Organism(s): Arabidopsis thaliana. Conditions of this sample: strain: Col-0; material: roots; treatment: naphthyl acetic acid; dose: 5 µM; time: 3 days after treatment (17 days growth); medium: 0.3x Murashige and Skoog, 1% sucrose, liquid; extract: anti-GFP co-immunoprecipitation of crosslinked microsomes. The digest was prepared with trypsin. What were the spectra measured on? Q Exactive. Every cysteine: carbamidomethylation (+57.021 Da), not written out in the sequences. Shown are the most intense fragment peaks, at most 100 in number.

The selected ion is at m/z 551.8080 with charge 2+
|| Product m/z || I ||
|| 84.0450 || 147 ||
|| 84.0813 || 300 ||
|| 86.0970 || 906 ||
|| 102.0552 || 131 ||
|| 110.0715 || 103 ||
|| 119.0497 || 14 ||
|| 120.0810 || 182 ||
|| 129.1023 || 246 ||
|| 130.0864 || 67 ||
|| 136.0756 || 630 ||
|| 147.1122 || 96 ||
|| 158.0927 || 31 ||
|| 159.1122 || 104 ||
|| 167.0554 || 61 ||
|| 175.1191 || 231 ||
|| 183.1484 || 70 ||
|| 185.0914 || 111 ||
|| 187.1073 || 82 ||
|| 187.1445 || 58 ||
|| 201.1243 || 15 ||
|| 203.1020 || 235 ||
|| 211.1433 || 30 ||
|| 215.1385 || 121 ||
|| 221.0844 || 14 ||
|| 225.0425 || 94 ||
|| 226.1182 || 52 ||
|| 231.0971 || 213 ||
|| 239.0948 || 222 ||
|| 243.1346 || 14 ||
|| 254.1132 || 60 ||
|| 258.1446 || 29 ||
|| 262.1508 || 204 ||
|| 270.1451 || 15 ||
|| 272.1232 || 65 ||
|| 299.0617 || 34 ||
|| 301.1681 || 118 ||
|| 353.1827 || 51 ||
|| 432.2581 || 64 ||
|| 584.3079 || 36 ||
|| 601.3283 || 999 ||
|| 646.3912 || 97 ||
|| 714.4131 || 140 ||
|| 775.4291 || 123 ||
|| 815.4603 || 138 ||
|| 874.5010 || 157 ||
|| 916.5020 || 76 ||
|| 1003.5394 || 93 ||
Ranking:
1. VSTTLPIESR (confidence 99%)
Error: -1.4 ppm | Share of listed intensity explained: 58% | Bonds covered: 7 of 9 | Order not fixed by the main ion series: P6-E8
Explained peaks:
601.33 y5
86.10 immonium L/I
203.10 internal TT
175.12 y1
262.15 y2
84.05 immonium E-H2O
714.41 y6
815.46 y7
102.06 immonium E
215.14 internal TL
301.17 y5^2
185.09 internal TT-H2O
159.11 a2
1003.54 y9
187.11 b2
916.50 y8
183.15 internal LP-CO
187.14 internal TL-CO
584.31 y5-NH3
158.09 y1-NH3
211.14 internal LP
270.15 b3-H2O
243.13 internal IE